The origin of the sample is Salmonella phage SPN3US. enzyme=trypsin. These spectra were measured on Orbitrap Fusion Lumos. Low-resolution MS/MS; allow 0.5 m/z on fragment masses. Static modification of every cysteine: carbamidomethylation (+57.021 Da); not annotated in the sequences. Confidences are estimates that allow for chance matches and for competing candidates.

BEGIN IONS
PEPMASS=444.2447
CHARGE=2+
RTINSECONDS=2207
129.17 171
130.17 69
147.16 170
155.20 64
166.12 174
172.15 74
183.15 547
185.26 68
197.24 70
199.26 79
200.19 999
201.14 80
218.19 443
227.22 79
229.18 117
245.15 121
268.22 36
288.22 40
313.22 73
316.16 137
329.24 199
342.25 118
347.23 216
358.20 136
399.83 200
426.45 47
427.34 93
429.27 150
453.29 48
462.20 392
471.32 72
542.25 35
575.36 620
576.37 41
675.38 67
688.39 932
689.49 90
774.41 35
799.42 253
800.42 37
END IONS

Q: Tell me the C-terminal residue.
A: Lysine, K.

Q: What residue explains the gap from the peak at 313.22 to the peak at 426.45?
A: They sit 113.23 apart, and that matches leucine or isoleucine (L/I) (residue mass 113.08).

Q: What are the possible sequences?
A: AQILDEAK (99%)

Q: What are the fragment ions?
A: 147.16 = y1 | 218.19 = y2 | 347.23 = y3 | 462.20 = y4 | 575.36 = y5 | 288.22 = y5^2+ | 688.39 = y6 | 313.22 = b3 | 426.45 = b4 | 129.17 = y1-H2O | 329.24 = y3-H2O | 799.42 = y7-NH3 | 399.83 = y7-H2O^2+ | 183.15 = b2-NH3 | 172.15 = a2 | 200.19 = b2 or y2-H2O | 576.37 = y5 13C | 689.49 = y6 13C | 800.42 = y7-NH3 13C

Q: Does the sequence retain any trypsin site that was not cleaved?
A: No site was missed.

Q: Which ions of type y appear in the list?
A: y1, y2, y3, y4, y5 and y6.

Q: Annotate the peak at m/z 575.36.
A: The peak at m/z 575.36 is the ion y5, which here means the last 5 residues (LDEAK), charge 1+.